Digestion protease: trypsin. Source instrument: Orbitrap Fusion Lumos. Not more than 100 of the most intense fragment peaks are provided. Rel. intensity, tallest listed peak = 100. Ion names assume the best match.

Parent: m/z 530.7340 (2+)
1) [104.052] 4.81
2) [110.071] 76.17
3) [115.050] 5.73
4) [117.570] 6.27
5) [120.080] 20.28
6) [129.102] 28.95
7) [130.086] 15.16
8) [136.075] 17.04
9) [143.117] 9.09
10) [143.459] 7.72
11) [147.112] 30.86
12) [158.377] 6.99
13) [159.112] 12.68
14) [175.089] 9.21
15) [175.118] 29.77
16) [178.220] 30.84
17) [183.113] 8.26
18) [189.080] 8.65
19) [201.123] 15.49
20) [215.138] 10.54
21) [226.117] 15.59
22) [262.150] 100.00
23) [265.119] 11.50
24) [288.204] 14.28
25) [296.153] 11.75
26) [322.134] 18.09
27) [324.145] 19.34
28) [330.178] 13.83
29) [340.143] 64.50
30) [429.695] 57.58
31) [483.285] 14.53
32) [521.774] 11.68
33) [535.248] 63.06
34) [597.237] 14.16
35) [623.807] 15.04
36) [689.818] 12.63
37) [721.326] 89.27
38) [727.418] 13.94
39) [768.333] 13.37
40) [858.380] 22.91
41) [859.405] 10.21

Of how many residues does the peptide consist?
Length: 9 residues.

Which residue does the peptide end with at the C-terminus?
The residue is arginine (R).

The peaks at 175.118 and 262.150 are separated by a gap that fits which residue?
The spacing of 87.032 matches serine (S), whose residue mass is 87.032.

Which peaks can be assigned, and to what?
- y1 +R, 175.12
- y2 +S, 262.15
- y5 +GTD, 535.25
- y6 +W, 721.33
- y7 +H, 858.38
- y7^2, 429.70
- b3 +AMH, 340.14
- b3-H2O, 322.13
- a2, 175.09
- internal HW, 324.15
- immonium M, 104.05
- immonium H, 110.07

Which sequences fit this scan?
AMHWGTDSR
Conf.: very high, 99%

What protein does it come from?
Guanine nucleotide-binding protein G(I)/G(S)/G(T) subunit beta-2 (GNB2, P62879), residues 60 to 68 (not unique: other genes encoding it, 1).

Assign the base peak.
The peak at m/z 262.150 is assigned to y2, which represents the last 2 residues (SR), charge 1+.

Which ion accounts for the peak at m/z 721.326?
The ion observed at m/z 721.326 is y6. It represents the last 6 residues (WGTDSR), charge 1+.

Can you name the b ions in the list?
b3.